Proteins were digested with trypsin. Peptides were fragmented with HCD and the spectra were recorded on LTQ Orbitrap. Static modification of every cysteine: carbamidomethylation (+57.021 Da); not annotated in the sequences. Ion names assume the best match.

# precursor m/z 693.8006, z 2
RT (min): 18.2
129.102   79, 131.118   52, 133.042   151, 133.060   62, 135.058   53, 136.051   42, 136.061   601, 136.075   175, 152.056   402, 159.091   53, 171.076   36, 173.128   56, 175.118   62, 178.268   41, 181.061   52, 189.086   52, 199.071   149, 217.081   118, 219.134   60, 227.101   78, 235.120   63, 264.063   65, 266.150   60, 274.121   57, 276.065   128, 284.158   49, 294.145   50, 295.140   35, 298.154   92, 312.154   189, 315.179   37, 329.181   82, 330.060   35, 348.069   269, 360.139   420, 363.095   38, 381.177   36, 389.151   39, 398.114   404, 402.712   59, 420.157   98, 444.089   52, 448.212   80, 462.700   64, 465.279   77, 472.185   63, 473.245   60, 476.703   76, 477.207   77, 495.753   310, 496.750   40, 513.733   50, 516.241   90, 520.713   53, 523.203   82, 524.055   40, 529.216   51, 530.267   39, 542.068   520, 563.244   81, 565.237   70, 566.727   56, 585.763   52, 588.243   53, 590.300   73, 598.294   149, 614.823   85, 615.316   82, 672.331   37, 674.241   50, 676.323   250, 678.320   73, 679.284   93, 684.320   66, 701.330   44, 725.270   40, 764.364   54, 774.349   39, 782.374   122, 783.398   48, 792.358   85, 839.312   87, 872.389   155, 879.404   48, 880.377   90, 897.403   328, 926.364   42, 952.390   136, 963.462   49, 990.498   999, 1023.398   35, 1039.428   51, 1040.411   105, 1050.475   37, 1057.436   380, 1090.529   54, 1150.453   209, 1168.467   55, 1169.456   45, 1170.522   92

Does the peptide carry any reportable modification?
No, nothing to report.

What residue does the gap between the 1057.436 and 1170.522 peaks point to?
The peaks are 113.086 apart, matching leucine or isoleucine (L/I) with residue mass 113.084.

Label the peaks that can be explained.
1057.436 is y9; 897.403 is y8; 1150.453 is b10-H2O; 312.154 is b3-H2O; 133.042 is imm. C(cam); 598.294 is y5; 199.071 is b2-H2O; 782.374 is y7; 217.081 is b2; 1040.411 is y9-NH3; 1170.522 is y10; 880.377 is y8-NH3; 590.300 is int PHQNL; 678.320 is y6-NH3; 472.185 is b4-H2O; 219.134 is y2; 1168.467 is b10; 764.364 is y7-H2O; 520.713 is y9-NH3++; 585.763 is y10++; 189.086 is a2; 1039.428 is y9-H2O; 529.216 is y9++; 674.241 is b6-H2O; 879.404 is y8-H2O; 926.364 is b8; 389.151 is int LCD; 363.095 is int CDS

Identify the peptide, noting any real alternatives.
ESLCDSPHQNLS
Chance of being right: 98%
Competing matches: nothing close

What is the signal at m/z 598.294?
m/z 598.294 is due to y5, that is, the last 5 residues (HQNLS), charge 1+.

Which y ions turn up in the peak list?
y2, y5, y7, y8, y9 and y10.

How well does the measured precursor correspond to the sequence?
Error in ppm: -1.1 (calculated m/z 693.8013).

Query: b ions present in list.
b2, b8 and b10.